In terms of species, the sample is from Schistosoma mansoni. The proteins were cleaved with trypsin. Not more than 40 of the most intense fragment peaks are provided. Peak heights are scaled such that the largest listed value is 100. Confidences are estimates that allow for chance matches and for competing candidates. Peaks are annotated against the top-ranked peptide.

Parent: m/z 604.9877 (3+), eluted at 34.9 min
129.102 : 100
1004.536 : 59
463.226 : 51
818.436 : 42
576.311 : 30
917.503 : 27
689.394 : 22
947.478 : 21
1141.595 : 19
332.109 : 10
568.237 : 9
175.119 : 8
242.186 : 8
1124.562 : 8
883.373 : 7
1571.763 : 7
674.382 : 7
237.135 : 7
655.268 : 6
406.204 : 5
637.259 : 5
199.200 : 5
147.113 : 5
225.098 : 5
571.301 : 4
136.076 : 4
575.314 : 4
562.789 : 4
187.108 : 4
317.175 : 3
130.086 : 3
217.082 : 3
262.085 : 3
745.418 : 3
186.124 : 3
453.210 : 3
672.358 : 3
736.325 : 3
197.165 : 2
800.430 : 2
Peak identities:
175.119  y1
406.204  y4
463.226  y5
576.311  y6
689.394  y7
818.436  y8
917.503  y9
1004.536  y10
1141.595  y11
571.301  y11++
1571.763  y15
242.186  b2
672.358  b6
1124.562  b10
800.430  y8-H2O
187.108  internal SV
217.082  internal SE
225.098  internal HS
237.135  internal VH
332.109  internal SED
453.210  internal HSVE
Candidate: LKSEDVHSVELIGGSSR, 99%
Theoretical neutral mass: 1811.9377 Da | Matched intensity: 62% | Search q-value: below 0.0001 | Neutral mass: 1811.941 Da | Order taken from the database: L1-K2, S3-V6, G14-S16